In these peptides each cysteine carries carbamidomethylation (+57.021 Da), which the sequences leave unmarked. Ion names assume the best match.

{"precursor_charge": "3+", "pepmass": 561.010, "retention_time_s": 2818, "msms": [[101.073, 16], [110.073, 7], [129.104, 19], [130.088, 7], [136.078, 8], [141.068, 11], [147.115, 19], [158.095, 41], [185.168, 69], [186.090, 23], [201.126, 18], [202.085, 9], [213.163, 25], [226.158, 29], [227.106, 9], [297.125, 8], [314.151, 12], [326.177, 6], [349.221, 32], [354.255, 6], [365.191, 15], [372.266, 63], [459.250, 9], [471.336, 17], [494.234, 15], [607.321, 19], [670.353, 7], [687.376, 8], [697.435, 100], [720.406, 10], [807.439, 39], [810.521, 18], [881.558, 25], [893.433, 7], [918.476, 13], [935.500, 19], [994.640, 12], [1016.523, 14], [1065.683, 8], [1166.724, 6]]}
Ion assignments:
147.115  y1
372.266  y3
471.336  y4
697.435  y6
349.221  y6++
810.521  y7
881.558  y8
994.640  y9
1065.683  y10
1166.724  y11
213.163  b2
687.376  b7
129.104  y1-H2O
130.088  y1-NH3
354.255  y3-H2O
670.353  b7-NH3
185.168  a2
202.085  internal NS
226.158  internal PK
227.106  internal PE
326.177  internal PEV
Putative IDs: {"VLNSTTALALPEVPKK": "secure"}
Mods: none | Elemental formula: C76H133N19O23 | Explained intensity: 62% | Bonds covered: 10 of 15 | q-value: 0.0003 | Source protein: Dihydrolipoyl dehydrogenase (lpdA, A0A1D2LH46) | Position in protein: 163-178
Further peaks fit a co-eluting peptide: NAQSLLESMK (2+, m/z 560.80): b2 186.090, b3 314.151, y3 365.191, y4 494.234, y5 607.321, y6 720.406, y7 807.439, y8 935.500

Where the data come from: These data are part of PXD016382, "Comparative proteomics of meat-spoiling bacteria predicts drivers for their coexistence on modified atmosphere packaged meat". Enzyme: trypsin. Recorded with HCD fragmentation (instrument: Q Exactive HF-X).